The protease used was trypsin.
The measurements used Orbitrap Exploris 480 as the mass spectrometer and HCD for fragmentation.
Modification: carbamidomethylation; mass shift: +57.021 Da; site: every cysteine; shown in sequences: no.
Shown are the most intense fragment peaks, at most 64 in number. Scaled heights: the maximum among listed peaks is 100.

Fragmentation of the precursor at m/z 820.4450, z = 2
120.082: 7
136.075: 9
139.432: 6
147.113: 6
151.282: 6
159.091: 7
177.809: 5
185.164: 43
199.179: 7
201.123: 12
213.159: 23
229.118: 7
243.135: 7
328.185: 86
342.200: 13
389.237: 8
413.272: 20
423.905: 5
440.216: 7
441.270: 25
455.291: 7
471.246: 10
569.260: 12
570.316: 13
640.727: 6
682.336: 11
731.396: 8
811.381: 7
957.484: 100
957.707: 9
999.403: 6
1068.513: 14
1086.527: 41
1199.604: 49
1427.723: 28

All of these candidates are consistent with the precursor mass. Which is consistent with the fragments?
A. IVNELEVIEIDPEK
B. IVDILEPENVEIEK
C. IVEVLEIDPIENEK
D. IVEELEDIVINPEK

Candidate B: IVDILEPENVEIEK. b and y ions matched to peaks: 3 for A, 10 for B, 8 for C and 5 for D.

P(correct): 0.99
Assigned peaks: 147.113 -> y1, 185.164 -> a2, 201.123 -> internal DI-CO, 213.159 -> b2, 229.118 -> internal DI, 243.135 -> internal LE, 328.185 -> b3, 342.200 -> internal DIL, 389.237 -> y3, 413.272 -> a4, 441.270 -> b4, 471.246 -> internal DILE, 682.336 -> internal PENVEI, 731.396 -> y6, 957.484 -> y8, 1068.513 -> y9-H2O, 1086.527 -> y9, 1199.604 -> y10, 1427.723 -> y12